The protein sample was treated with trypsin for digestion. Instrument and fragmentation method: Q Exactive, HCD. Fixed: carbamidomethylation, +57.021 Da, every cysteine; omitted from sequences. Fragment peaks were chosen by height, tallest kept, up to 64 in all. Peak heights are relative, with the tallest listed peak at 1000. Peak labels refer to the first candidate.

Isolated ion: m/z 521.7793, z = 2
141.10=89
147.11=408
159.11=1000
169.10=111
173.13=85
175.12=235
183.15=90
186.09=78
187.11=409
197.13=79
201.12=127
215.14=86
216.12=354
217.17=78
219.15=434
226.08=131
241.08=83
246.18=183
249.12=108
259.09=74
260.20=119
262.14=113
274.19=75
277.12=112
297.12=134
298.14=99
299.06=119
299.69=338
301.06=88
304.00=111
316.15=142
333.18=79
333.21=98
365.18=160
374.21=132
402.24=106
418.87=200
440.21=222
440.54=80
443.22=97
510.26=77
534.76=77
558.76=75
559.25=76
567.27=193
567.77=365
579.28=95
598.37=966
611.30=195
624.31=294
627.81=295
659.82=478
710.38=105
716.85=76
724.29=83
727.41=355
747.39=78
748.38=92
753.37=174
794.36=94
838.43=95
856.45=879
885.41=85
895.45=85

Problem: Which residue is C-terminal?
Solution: Residue: arginine (R).

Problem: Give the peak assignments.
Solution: y1 +R = 175.12 | y2 +V = 274.19 | y3 +Q = 402.24 | y5 +PV = 598.37 | y5^2+ = 299.69 | y6 +E = 727.41 | y7 +E = 856.45 | b2 +SV = 187.11 | b3 +E = 316.15 | y6-NH3 = 710.38 | b2-H2O = 169.10 | b3-H2O = 298.14 | a2 = 159.11 | int PV = 197.13 | int EE-H2O = 241.08 | int EE = 259.09

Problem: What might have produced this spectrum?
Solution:
- SVEEPVQVR (0.99)

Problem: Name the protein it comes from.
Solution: Kinesin light chain (KLC2, A0AAA9S260), residues 589 to 597.

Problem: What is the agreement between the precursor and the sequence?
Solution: The deviation from the calculated m/z of 521.7800 is -1.4 ppm.

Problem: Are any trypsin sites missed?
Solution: None.

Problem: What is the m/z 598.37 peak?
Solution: Ion: y5. m/z: 598.37. Corresponds to the last 5 residues (PVQVR), charge 1+.